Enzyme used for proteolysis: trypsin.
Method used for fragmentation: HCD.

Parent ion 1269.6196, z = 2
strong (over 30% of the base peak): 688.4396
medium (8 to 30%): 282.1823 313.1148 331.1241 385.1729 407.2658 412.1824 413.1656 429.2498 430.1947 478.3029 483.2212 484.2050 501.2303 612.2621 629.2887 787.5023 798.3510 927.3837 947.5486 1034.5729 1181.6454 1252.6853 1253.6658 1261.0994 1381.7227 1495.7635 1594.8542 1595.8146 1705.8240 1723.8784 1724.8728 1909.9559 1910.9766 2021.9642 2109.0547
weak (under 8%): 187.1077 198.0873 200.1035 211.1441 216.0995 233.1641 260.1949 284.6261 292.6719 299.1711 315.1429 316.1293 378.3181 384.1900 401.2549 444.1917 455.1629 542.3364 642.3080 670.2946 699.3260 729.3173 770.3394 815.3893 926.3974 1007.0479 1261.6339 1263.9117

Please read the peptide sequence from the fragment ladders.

Since the precursor at m/z 1269.6196 has charge 2+, its neutral mass is 2537.225 Da.

y series (read from the C-terminus; start 19.018, water plus a proton):
y2 260.1949: +241.1771 = maybe K + L/I; order not shown
y3 407.2658: +147.0709 = F
y4 478.3029: +71.0371 = A
y6 688.4396: +210.1367 = maybe L/I + P; order not shown
y7 787.5023: +99.0627 = V
y8 947.5486: +160.0463 = C(+57.02)
y9 1034.5729: +87.0243 = S
y10 1181.6454: +147.0725 = F
y11 1252.6853: +71.0399 = A
y12 1381.7227: +129.0374 = E
y13 1495.7635: +114.0408 = N
y15 1723.8784: +228.1149 = maybe D + L/I, or E + V; order not shown
y16 1909.9559: +186.0775 = W
y18 2109.0547: +199.0988 = maybe A + Q; order not shown
Step from the final y ion to the whole peptide (MH+): 429.18 = a gap of unknown composition

The b series goes from the N-terminus, and its starting value is a proton (1.007):
b2 216.0995: +215.0922 = maybe N + T, or Q + S; order not shown
b3 331.1241: +115.0246 = D
b4 430.1947: +99.0706 = V
b5 501.2303: +71.0356 = A
b6 629.2887: +128.0584 = Q

The steps fix <gap 215.0922>DVAQW<gap 228.1149>NEAFSC(cam)V<gap 210.1367>AF<gap 241.1771>, where a mass stands for residues that they leave open.

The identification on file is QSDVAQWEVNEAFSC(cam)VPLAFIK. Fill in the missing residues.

QS weighs 215.091, for the gap of 215.0922.
EV weighs 228.111, for the gap of 228.1149.
PL weighs 210.137, for the gap of 210.1367.
IK weighs 241.179, for the gap of 241.1771.
Calculated mass 2537.226 Da; observed 2537.225 Da.

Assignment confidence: near certain
Marked peaks: 198.0873 is b2-H2O, 200.1035 is int. AQ, 211.1441 is int. PL, 216.0995 is b2, 260.1949 is y2, 282.1823 is int. PLA, 299.1711 is int. VAQ, 313.1148 is b3-H2O, 316.1293 is int. WE, 331.1241 is b3, 407.2658 is y3, 412.1824 is b4-H2O, 413.1656 is b4-NH3, 429.2498 is int. PLAF, 430.1947 is b4, 444.1917 is int. QWE, 478.3029 is y4, 483.2212 is b5-H2O, 484.2050 is b5-NH3, 501.2303 is b5, 542.3364 is int. PLAFI, 612.2621 is b6-NH3, 629.2887 is b6, 688.4396 is y6, 787.5023 is y7, 798.3510 is b7-NH3, 926.3974 is b8-H2O, 927.3837 is b8-NH3, 947.5486 is y8, 1034.5729 is y9, 1181.6454 is y10, 1252.6853 is y11, 1261.0994 is p-NH3++, 1381.7227 is y12, 1495.7635 is y13, 1594.8542 is y14, 1723.8784 is y15, 1724.8728 is y15 iso1, 1909.9559 is y16, 2109.0547 is y18